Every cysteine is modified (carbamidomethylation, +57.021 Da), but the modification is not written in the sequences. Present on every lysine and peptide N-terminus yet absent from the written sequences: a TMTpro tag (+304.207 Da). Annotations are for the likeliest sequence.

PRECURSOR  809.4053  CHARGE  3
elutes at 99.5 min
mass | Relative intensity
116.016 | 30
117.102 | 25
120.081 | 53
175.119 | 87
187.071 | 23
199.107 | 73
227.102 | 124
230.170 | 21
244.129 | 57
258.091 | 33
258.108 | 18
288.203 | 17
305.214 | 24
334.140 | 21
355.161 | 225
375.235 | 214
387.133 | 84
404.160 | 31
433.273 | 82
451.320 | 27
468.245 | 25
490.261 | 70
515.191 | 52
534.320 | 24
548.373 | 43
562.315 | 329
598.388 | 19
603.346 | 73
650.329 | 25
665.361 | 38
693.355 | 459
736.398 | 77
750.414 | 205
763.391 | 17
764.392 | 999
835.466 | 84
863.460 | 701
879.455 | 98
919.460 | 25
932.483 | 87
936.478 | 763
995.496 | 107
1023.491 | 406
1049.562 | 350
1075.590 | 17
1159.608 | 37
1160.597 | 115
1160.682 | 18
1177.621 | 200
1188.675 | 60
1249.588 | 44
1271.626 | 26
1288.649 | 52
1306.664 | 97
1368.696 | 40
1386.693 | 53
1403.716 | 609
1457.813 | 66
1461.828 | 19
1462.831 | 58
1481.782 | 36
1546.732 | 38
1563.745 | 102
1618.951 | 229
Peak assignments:
y1 175.119
y2 288.203
y3 375.235
y4 490.261
y5 603.346
y6 750.414
y7 879.455
y8 936.478
y9 1049.562
y10 1177.621
y11 1306.664
y12 1403.716
y13 1563.745
b1 433.273
b2 562.315
b3 693.355
b4 764.392
b5 863.460
b6 1023.491
b8 1249.588
y8-NH3 919.460
y10-H2O 1159.608
y10-NH3 1160.597
y11-H2O 1288.649
y12-NH3 1386.693
y13-NH3 1546.732
a2 534.320
a3 665.361
a4 736.398
a5 835.466
a6 995.496
GE internal 187.071
PE-CO internal 199.107
PE internal 227.102
CP internal 258.091
EQ internal 258.108
GEF internal 334.140
PEQ internal 355.161
CPE internal 387.133
PEQL internal 468.245
CPEQ internal 515.191
imm. F 120.081
intact tag 305.214
Candidate: QEMAVCPEQLGEFLDSLR
Chance of being right: 99%
Elemental formula: C98[13C]7H169N25[15N]2O34S2
Calculated monoisotopic mass: 2425.1942 Da
Precursor mass error: -0.1 ppm
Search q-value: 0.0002
Protein match: N-terminal EF-hand calcium-binding protein 2 (Necab2, F1LQY6)
Protein positions: 293-310
Organism: Rattus norvegicus
Neutral mass: 2425.194 Da
Stretches of unproven order: none

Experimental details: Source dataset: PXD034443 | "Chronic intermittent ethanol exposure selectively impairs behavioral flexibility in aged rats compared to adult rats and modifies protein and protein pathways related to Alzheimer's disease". Taxon: Rattus norvegicus. Proteins were subjected to digestion with trypsin. Instrument used: Q Exactive HF.